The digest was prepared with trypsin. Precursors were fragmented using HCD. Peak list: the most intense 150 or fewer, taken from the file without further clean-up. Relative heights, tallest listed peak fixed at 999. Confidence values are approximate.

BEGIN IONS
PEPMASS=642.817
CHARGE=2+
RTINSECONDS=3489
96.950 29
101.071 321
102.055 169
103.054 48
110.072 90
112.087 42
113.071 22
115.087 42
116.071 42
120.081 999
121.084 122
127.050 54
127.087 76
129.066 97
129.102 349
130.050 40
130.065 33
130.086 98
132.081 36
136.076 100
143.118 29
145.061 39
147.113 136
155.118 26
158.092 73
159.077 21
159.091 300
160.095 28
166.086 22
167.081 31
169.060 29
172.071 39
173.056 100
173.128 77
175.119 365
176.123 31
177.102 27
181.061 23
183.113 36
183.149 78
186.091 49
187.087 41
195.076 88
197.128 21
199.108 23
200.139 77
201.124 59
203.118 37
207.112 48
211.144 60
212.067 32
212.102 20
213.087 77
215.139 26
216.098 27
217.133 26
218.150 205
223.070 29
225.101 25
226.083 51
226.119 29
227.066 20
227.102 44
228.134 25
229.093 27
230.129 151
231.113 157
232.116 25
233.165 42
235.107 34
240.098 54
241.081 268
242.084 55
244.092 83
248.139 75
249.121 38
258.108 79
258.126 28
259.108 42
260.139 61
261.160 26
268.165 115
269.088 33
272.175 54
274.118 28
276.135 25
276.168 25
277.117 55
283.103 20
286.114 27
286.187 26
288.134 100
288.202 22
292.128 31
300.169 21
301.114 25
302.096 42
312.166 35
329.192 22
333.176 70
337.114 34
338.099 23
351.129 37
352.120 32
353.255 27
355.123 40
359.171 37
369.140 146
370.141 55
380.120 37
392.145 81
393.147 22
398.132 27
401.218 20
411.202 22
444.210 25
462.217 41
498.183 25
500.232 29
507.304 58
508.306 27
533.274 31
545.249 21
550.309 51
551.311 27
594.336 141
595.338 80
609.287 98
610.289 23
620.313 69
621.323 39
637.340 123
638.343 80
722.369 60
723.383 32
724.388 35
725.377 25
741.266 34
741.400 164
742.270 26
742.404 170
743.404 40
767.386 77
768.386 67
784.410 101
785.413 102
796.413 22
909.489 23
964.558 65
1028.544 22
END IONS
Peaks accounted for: a1 at 101.071, immonium E at 102.055, immonium F at 120.081, immonium F isotope at 121.084, y1-18 at 129.102, y1-17 at 130.086, y1 at 147.113, immonium W at 159.091, immonium W isotope at 160.095, y2-18 at 200.139, y2-17 at 201.124, y2 at 218.150, a2 at 248.139, b2-18 at 258.126, b2-17 at 259.108, b2 at 276.135, y3 at 333.176, b3-18 at 359.171, internal-FED at 392.145, internal-FED isotope at 393.147, internal-TWI at 401.218, y4-18 at 444.210, y4 at 462.217, b4-18 at 545.249, y5 at 609.287, y5 isotope at 610.289, y6 at 722.369
Possible peptides:
1) QFTWIFEDAK (0.99)
Modifications: none | Calculated monoisotopic mass: 1283.6186 Da | Matched intensity: 35% | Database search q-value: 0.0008 | Neutral mass: 1283.619 Da